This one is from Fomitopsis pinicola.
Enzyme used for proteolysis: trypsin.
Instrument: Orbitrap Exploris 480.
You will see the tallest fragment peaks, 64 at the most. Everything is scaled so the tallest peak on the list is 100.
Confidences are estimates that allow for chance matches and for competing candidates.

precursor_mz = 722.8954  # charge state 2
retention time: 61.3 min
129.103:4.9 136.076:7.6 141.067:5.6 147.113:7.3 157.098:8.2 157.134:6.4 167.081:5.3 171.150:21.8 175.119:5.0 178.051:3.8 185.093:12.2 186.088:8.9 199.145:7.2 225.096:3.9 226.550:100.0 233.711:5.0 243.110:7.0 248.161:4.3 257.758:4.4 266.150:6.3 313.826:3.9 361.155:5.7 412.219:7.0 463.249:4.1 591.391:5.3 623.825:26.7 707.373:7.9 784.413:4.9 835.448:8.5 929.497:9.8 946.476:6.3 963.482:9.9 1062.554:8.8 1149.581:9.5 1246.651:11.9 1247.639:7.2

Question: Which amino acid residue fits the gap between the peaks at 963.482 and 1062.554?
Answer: The spacing comes out at 99.072. That corresponds to valine (V), residue mass 99.068.

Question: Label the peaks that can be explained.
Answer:
  623.825 y(11)^2
  171.150 a(2)
  1246.651 y(11)
  963.482 y(8)
  1149.581 y(10)
  1062.554 y(9)
  835.448 y(7)
  707.373 y(6)
  147.113 y(1)
  199.145 b(2)
  412.219 PSVQ internal
  946.476 y(8)-NH3
  129.103 y(1)-H2O
  248.161 y(2)
  463.249 y(4)

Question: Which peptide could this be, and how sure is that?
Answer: VVPSVQQMLNTTK
Est. probability: 99%

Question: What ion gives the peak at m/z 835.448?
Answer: m/z 835.448 represents y(7), namely the last 7 residues (QMLNTTK), charge 1+.

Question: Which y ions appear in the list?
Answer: y1, y2, y4, y6, y7, y8, y9, y10 and y11.

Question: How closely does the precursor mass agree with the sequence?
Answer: Calculated m/z: 722.8951; error: +0.5 ppm.